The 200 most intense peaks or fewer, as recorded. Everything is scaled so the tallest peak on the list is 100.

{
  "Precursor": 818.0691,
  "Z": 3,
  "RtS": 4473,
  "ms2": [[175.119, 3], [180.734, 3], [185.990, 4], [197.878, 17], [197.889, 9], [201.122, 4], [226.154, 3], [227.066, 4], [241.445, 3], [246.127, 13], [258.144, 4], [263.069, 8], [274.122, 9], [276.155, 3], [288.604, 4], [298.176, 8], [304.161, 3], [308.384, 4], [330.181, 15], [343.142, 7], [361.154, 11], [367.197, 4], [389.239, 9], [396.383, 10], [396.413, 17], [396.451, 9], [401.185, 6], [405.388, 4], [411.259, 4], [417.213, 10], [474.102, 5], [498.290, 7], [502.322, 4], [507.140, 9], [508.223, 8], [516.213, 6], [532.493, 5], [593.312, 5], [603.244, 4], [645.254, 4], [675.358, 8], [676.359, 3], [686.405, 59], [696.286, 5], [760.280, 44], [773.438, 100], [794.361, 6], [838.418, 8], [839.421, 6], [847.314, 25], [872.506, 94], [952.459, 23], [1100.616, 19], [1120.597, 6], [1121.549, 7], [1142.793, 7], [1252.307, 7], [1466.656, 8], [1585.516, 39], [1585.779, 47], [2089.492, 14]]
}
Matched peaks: 276.155 = y2, 389.239 = y3, 502.322 = y4, 686.405 = y6, 773.438 = y7, 872.506 = y8, 1100.616 = y10, 508.223 = b4, 258.144 = y2-H2O, 330.181 = b3-H2O, 298.176 = internal ISP, 343.142 = internal SIC[+57.0215]-H2O, 361.154 = internal SIC[+57.0215], 401.185 = internal PGVM[+15.9949], 411.259 = internal PSLL, 507.140 = internal M[+15.9949]DED, 516.213 = internal PGVM[+15.9949]D, 645.254 = internal PGVM[+15.9949]DE
Assignment: FSIC[+57.0215]ISPGVM[+15.9949]DEDIVSPSLLEK
How sure: 0.90
Modified residues: carbamidomethylation on C4 and oxidation on M10 | Monoisotopic mass: 2451.1913 Da | Precursor error: -2.4 ppm | Share of listed intensity explained: 46% | Organism: Schistosoma mansoni | Precursor neutral mass: 2451.185 Da | Order taken from the database: F1-C4, I5-E12, D13-I14, P17-S18, E21-K22

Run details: The sample was sourced from Schistosoma mansoni. Digest: trypsin. The mass spectrometer used for acquisition was Q Exactive HF.